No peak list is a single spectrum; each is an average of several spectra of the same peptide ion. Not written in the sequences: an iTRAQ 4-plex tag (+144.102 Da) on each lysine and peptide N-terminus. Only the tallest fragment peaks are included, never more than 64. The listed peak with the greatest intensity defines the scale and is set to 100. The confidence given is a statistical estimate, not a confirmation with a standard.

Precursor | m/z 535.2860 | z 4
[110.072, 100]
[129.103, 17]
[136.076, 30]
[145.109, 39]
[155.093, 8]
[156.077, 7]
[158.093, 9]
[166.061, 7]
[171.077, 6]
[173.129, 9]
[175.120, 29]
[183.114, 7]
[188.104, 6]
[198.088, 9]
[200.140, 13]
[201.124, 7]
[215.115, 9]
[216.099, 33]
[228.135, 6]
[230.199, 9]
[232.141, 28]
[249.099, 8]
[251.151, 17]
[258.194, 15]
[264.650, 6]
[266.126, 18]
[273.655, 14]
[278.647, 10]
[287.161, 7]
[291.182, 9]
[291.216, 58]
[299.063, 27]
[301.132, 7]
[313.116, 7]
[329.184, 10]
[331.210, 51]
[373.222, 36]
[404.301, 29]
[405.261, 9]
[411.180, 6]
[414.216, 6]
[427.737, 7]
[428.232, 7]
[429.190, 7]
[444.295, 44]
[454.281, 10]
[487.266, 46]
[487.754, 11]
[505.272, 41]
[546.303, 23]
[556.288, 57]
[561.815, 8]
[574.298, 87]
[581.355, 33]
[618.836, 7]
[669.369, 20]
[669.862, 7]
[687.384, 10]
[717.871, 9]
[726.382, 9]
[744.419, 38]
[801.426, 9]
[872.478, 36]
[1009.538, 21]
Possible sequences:
1) IDNSLNTNIHQYHIVGR | 99%
Intensity explained: 78%
Fragment assignments: 110.072 is imm(H) | 574.298 is b4 | 556.288 is b4-H2O | 331.210 is y3 | 487.266 is b3 | 444.295 is y4 | 505.272 is y8++ | 145.109 is intact tag | 744.419 is y6 | 872.478 is y7 | 373.222 is b2 | 581.355 is y5 | 216.099 is int(NT) | 136.076 is imm(Y) | 175.120 is y1 | 232.141 is y2 | 546.303 is a4 | 1009.538 is y8 | 266.126 is int(HQ) | 251.151 is int(IH) | 258.194 is b1 | 200.140 is int(LN-CO) | 687.384 is b5 | 329.184 is int(LNT) | 198.088 is int(NT-H2O) | 215.115 is y2-NH3 | 717.871 is y12-NH3++ | 230.199 is a1 | 291.182 is y5++ | 158.093 is y1-NH3 | 801.426 is b6 | 173.129 is int(SL-CO) | 726.382 is y12++ | 561.815 is y9++ | 429.190 is int(HQY) | 301.132 is int(YH) | 618.836 is y10++ | 201.124 is int(SL) | 183.114 is int(SL-H2O) | 428.232 is y7-NH3++ | 228.135 is int(LN) | 414.216 is int(YHI) | 188.104 is int(NT-CO)

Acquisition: The sample was taken from Plasmodium falciparum. Fragmentation = HCD.